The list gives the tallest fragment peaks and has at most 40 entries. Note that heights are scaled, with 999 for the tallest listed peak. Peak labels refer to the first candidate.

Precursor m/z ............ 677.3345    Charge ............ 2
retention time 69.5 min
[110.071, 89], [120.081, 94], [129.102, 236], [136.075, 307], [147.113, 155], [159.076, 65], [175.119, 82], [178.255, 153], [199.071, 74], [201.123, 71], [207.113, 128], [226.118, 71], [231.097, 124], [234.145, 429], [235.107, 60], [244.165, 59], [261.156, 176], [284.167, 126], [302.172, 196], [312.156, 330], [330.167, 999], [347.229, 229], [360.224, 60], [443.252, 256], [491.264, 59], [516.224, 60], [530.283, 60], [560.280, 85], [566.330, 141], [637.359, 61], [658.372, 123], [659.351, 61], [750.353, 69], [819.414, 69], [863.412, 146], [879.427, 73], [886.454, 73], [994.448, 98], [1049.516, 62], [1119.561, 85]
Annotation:
m/z 136.075: immonium Y
m/z 129.102: y1-H2O
m/z 261.156: y2
m/z 147.113: y1
m/z 863.412: b8
m/z 207.113: a2
m/z 994.448: b9
m/z 120.081: immonium F
m/z 110.071: immonium H
m/z 560.280: y10++
m/z 1119.561: y10
m/z 516.224: b5
m/z 235.107: b2
m/z 360.224: y3
m/z 491.264: y4
Candidates, best first:
1. AYSGHSFIMVNK - 99%
Elemental formula: C61H92N16O17S | Theoretical neutral mass: 1352.6547 Da | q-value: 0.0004

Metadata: Sample details: organism: Saccharomyces cerevisiae. Protease used: trypsin. Fragmentation used: HCD.